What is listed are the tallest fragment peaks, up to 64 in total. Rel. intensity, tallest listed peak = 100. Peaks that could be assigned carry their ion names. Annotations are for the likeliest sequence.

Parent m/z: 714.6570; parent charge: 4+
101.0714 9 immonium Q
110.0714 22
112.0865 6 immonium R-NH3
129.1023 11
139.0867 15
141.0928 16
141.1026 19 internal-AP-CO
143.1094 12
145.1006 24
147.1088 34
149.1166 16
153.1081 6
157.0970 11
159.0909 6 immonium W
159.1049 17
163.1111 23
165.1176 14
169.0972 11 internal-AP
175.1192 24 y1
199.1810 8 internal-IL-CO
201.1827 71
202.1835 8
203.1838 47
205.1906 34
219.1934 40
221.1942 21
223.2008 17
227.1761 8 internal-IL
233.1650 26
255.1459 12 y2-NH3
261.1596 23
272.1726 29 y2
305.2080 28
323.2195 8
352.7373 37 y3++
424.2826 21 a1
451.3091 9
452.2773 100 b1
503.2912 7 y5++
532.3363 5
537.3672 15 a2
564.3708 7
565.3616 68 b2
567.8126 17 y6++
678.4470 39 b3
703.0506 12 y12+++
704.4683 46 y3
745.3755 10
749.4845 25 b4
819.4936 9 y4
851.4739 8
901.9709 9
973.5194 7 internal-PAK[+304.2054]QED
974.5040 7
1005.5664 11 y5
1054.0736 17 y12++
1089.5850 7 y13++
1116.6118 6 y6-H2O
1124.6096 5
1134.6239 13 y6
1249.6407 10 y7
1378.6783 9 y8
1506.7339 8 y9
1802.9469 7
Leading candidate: [+304.2054]-FILAPAK[+304.2054]QEDEWDK[+304.2054]PR
ID confidence: near certain
Competing matches: none close
Modifications: an iTRAQ 8-plex tag on the N-terminus, an iTRAQ 8-plex tag on K7 and an iTRAQ 8-plex tag on K14
Elemental formula: C110[13C]21H207N32[15N]3O35
Precursor error: -4.2 ppm
Share of listed intensity explained: 50%
Bonds covered: 13 of 15
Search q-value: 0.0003
Order taken from the database: P5-K7

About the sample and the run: Taxon: Capra hircus. Sample details: strain: Anhui white goat; material: ovary; itraq mix: prepubertal and pubertal ovaries. For digestion, trypsin was used. Tandem mass spectra were obtained on Q Exactive HF.